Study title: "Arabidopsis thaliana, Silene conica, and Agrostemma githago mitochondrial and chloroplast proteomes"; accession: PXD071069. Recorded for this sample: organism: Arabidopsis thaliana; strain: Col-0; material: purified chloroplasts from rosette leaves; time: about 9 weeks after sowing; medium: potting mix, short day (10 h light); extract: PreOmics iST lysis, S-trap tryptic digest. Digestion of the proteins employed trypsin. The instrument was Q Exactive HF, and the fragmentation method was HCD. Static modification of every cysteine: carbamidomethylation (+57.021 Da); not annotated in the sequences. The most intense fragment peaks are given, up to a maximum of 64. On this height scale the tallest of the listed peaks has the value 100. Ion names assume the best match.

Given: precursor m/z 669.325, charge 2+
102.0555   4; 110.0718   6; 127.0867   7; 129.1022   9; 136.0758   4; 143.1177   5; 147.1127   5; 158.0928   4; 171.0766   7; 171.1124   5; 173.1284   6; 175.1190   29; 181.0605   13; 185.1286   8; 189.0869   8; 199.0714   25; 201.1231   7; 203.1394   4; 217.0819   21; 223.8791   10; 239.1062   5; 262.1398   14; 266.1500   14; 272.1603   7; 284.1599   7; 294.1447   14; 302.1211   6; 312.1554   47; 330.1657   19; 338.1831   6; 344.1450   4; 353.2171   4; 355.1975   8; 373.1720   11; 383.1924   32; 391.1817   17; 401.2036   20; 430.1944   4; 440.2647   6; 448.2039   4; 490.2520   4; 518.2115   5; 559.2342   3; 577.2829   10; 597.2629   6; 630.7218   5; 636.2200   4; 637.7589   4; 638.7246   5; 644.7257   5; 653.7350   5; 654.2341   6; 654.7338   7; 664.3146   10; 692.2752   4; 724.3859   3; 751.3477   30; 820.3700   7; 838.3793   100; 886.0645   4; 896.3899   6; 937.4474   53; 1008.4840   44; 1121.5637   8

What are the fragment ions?
a1	102.0555
y1-H2O	129.1022
int(AV-CO)	143.1177
y1	147.1127
int(AV)	171.1124
int(SL-CO)	173.1284
int(LA)	185.1286
a2	189.0869
b2-H2O	199.0714
int(SL)	201.1231
b2	217.0819
y2	262.1398
int(SLA)	272.1603
b3-H2O	312.1554
b3	330.1657
int(VED)	344.1450
y3-H2O	373.1720
b4-H2O	383.1924
y3	391.1817
b4	401.2036
y4	490.2520
y5	577.2829
y6	664.3146
y7	751.3477
y8-H2O	820.3700
y8	838.3793
y9	937.4474
y10	1008.4840
y11	1121.5637

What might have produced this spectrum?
{"ESLAVSSSSVEDK": "99%"}